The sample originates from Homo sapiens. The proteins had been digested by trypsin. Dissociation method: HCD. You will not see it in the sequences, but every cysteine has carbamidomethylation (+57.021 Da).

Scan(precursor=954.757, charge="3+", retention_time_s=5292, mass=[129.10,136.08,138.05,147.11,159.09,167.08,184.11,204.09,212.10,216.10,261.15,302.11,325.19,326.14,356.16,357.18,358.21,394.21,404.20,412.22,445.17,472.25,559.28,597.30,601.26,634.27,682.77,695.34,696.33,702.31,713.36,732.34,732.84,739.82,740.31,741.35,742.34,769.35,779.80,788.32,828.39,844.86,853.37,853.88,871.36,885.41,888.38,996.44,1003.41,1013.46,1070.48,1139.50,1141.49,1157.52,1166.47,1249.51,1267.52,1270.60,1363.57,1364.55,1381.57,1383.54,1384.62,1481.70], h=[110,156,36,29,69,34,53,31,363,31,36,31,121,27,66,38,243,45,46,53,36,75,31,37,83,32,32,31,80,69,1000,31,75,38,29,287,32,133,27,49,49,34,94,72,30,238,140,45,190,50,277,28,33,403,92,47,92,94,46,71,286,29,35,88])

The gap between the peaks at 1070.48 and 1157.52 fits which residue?
Measured gap 87.04 versus residue mass 87.03: a match to serine (S).

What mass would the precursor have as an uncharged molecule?
Subtract 1.00728 from the m/z and multiply the result by 3: 2861.249 Da.

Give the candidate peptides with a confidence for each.
* KNDQDTWDYTNPNLSGQGDPGSNPNK - secure

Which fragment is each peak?
147.11 y1+
261.15 y2+
358.21 y3+
472.25 y4+
559.28 y5+
713.36 y7+
357.18 y7++
828.39 y8+
885.41 y9+
1013.46 y10+
1070.48 y11+
1157.52 y12+
1270.60 y13+
1481.70 y15+
741.35 y15++
601.26 b5+
702.31 b6+
888.38 b7+
1003.41 b8+
1166.47 b9+
1267.52 b10+
634.27 b10++
1381.57 b11+
739.82 b12++
853.37 b14++
129.10 y1-H2O+
695.34 y7-H2O+
696.33 y7-NH3+
996.44 y10-NH3+
1139.50 y12-H2O+
732.34 y15-H2O++
732.84 y15-NH3++
871.36 b7-NH3+
1249.51 b10-H2O+
1364.55 b11-NH3+
682.77 b11-NH3++
788.32 b13-NH3++
844.86 b14-NH3++
184.11 internal NP-CO
212.10 internal NP
216.10 internal TN
302.11 internal WD
325.19 internal PNL
326.14 internal NPN
356.16 internal PGSN
412.22 internal PNLS
597.30 internal PNLSGQ
136.08 Y immonium
159.09 W immonium

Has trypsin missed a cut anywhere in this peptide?
1 found, after K1.